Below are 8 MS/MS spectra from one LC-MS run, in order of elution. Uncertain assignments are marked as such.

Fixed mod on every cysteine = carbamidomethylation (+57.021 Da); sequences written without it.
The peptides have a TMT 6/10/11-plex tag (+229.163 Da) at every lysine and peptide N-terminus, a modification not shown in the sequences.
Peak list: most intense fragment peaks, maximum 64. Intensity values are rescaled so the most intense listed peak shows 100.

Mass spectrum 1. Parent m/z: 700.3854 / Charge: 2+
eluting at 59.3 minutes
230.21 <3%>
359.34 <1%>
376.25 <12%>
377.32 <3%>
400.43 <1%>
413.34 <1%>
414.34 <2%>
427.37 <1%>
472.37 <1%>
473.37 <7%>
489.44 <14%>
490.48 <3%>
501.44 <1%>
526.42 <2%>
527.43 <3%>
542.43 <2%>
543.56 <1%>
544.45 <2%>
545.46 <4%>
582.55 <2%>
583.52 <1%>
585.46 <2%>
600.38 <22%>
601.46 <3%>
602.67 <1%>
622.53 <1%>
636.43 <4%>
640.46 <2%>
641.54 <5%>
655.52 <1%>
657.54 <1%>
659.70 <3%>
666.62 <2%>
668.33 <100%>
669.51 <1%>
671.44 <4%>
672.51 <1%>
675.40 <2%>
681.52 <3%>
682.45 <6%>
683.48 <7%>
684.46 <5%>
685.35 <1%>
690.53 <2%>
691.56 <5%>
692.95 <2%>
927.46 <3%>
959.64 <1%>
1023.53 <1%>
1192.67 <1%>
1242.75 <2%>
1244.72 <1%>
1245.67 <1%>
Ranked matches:
1. FSTNTM[Oxidation]PK | highly likely, 90%
Marked peaks: 376.25 = y1 | 473.37 = y2 | 691.56 = prec-18^2 | 927.46 = b6

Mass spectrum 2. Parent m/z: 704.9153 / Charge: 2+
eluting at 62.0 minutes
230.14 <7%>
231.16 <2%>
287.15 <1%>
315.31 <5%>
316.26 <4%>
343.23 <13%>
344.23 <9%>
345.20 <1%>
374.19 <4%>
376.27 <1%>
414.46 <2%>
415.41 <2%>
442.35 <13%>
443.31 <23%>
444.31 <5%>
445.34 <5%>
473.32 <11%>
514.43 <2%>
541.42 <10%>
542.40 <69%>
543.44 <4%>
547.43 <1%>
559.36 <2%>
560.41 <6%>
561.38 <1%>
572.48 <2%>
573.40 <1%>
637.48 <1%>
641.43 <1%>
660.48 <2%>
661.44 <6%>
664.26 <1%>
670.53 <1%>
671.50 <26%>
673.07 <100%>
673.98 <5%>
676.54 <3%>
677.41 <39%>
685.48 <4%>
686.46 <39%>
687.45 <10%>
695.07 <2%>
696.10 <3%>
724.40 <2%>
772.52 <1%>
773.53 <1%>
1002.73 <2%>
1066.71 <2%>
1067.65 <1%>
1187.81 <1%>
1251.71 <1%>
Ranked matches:
1. ITQISGGM[Oxidation]K | highly likely, 90%
Marked peaks: 343.23 = b1 | 315.31 = a1 | 685.48 = b4 | 696.10 = prec-18^2 | 572.48 = b3 | 724.40 = y5 | 772.52 = b5

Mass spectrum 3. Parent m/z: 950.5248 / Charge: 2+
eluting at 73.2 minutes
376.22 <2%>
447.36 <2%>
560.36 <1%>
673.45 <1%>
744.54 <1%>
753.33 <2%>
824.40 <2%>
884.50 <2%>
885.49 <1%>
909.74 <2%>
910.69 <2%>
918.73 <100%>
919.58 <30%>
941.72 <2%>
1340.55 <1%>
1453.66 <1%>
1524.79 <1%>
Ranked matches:
1. ICSYAQGM[Oxidation]ALLAK | highly likely, 90%
Marked peaks: 824.40 = b5 | 447.36 = y2 | 753.33 = b4 | 376.22 = y1 | 560.36 = y3 | 1453.66 = b11 | 1340.55 = b10 | 1524.79 = b12 | 744.54 = y5 | 673.45 = y4

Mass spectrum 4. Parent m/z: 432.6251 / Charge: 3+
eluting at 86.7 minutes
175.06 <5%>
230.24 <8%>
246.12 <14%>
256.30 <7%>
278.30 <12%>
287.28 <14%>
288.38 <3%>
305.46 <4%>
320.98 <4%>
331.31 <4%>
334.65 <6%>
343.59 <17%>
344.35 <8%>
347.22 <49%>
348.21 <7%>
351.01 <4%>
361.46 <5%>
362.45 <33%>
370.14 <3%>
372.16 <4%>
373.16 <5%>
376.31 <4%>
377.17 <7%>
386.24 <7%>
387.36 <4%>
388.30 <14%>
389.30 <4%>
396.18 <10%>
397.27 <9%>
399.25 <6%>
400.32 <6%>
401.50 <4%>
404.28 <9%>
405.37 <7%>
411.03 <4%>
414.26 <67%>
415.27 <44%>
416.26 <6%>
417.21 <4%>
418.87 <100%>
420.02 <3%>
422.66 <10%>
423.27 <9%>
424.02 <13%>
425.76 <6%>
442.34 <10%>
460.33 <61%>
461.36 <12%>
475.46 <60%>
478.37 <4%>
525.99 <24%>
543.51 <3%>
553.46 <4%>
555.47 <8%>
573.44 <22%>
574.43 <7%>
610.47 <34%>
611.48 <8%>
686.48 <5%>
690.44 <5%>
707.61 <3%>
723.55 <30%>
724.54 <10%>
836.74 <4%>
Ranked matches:
1. ALPVILLTAR | almost certain, 99%
Marked peaks: 418.87 = b6^2 | 414.26 = b2 | 460.33 = y4 | 475.46 = b7^2 | 347.22 = y3 | 610.47 = b4 | 362.45 = b5^2 | 723.55 = b5 | 525.99 = b8^2 | 573.44 = y5 | 343.59 = y6^2 | 287.28 = y5^2 | 246.12 = y2 | 461.36 = y4 iso1 | 278.30 = y5-18^2 | 724.54 = b5 iso1 | 611.48 = b4 iso1 | 386.24 = a2 | 574.43 = y5 iso1 | 686.48 = y6 | 175.06 = y1 | 836.74 = b6

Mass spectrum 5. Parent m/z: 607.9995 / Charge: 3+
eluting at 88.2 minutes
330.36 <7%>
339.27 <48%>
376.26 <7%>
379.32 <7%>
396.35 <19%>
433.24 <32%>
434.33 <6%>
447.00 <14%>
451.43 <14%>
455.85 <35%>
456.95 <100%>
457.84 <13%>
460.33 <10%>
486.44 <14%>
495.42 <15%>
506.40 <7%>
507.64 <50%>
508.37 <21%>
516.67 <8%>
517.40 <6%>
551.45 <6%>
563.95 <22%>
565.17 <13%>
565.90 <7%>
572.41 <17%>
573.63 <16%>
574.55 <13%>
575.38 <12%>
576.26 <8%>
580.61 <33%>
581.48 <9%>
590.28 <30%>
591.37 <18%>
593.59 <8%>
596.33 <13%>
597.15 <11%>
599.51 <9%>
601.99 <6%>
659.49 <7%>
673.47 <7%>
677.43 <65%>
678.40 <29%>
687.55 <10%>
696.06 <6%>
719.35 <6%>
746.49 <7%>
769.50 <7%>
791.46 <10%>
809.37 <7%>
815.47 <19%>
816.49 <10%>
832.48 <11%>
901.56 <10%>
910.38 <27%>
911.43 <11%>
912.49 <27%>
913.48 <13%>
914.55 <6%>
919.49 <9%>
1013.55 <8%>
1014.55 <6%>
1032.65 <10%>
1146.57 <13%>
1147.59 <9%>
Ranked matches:
1. LTM[Oxidation]SMTPPLVSMLR | more likely than not, 80%
2. LTMSM[Oxidation]TPPLVSMLR | less likely, 10%
Marked peaks (best match): 456.95 = y8^2 | 507.64 = y9^2 | 455.85 = b6^2 | 910.38 = b6 | 912.49 = y8 | 563.95 = y10-18^2 | 815.47 = y7 | 495.42 = b7-18^2 | 913.48 = y8 iso1 | 911.43 = b6 iso1 | 791.46 = b5-18 | 816.49 = y7 iso1 | 1013.55 = y9 | 506.40 = y4 | 809.37 = b5 | 1014.55 = y9 iso1 | 601.99 = prec-18^3

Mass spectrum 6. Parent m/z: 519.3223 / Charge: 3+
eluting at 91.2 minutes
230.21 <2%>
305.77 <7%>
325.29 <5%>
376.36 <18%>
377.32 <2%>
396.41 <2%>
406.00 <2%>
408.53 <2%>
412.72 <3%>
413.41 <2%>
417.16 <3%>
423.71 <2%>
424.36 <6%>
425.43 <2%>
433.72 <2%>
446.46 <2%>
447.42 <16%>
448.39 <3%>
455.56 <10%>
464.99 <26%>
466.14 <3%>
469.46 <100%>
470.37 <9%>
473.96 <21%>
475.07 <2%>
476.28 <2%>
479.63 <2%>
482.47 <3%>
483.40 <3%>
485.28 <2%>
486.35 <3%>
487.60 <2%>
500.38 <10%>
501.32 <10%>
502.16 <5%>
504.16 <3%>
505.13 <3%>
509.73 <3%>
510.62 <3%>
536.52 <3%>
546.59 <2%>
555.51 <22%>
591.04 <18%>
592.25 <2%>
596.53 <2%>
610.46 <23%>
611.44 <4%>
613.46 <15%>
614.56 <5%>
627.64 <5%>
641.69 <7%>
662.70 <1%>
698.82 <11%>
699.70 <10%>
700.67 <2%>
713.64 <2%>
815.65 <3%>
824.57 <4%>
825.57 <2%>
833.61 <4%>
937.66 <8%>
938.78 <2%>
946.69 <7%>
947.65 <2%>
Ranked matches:
1. FILETLYAK | highly likely, 90%
Marked peaks: 464.99 = b6-18^2 | 610.46 = y3 | 555.51 = b7^2 | 473.96 = b6^2 | 376.36 = y1 | 447.42 = y2 | 946.69 = b6 | 611.44 = y3 iso1 | 824.57 = y5 | 833.61 = b5 | 448.39 = y2 iso1 | 947.65 = b6 iso1 | 825.57 = y5 iso1

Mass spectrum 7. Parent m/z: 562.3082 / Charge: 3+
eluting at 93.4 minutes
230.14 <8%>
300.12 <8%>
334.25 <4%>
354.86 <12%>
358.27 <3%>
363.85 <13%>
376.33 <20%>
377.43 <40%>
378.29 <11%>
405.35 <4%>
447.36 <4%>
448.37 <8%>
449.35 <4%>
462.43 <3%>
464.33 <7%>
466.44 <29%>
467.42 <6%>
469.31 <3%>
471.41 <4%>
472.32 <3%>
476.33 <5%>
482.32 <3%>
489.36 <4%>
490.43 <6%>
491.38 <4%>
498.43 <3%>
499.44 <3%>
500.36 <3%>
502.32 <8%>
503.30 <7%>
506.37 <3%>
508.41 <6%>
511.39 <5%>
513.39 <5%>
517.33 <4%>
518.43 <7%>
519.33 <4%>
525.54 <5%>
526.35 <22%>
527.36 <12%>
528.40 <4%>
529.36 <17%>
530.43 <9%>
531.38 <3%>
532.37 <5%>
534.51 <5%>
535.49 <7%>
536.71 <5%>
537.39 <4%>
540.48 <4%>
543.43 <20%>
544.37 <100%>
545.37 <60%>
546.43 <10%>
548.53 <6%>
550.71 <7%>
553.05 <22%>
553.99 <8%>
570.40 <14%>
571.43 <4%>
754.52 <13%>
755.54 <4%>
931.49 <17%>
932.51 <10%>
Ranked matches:
1. LINPSPYMAFFR | highly likely, 90%
Marked peaks: 466.44 = y7^2 | 931.49 = y7 | 570.40 = b3 | 754.52 = b5 | 932.51 = y7 iso1 | 755.54 = b5 iso1 | 571.43 = b3 iso1 | 469.31 = y3

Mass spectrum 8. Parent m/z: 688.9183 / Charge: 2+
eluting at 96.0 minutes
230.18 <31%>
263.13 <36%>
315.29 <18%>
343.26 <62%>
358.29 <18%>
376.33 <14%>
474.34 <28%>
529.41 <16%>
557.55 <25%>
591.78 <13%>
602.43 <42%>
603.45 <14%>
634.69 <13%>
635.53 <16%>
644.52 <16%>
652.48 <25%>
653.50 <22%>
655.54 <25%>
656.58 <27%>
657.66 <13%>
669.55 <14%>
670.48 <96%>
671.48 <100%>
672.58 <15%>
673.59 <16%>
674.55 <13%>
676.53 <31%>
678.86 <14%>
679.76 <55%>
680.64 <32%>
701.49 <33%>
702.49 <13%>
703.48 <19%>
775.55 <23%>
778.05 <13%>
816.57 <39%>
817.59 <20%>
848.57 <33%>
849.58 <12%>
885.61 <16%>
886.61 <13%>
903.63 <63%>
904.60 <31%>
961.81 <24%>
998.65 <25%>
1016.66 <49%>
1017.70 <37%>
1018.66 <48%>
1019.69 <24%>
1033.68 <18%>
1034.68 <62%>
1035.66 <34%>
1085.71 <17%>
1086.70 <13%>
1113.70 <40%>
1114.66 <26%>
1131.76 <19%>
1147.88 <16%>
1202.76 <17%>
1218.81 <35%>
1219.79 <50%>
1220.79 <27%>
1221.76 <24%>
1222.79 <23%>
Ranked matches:
1. LMQVFLGIAR | almost certain, 99%
Marked peaks: 903.63 = y8 | 1034.68 = y9 | 343.26 = b1 | 679.76 = prec-18^2 | 1018.66 = b7 | 602.43 = b3 | 1113.70 = b8-18 | 1035.66 = y9 iso1 | 848.57 = b5 | 701.49 = b4 | 904.60 = y8 iso1 | 676.53 = y6 | 474.34 = b2 | 1114.66 = b8-18 iso1 | 1019.69 = b7 iso1 | 775.55 = y7 | 1131.76 = b8 | 315.29 = a1 | 1202.76 = b9 | 673.59 = a4 | 529.41 = y5 | 885.61 = y8-18 | 603.45 = b3 iso1 | 702.49 = b4 iso1 | 849.58 = b5 iso1

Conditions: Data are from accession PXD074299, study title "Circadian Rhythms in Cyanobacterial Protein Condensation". The biological source of the sample is Synechococcus elongatus PCC 7942 = FACHB-805. The sample: strain: PCC 7942; time: dusk; extract: soluble supernatant fraction. Proteins were subjected to digestion with trypsin. Tandem mass spectra were obtained on Orbitrap Fusion Lumos by means of CID fragmentation. Expect fragment mass errors of up to 0.5 m/z.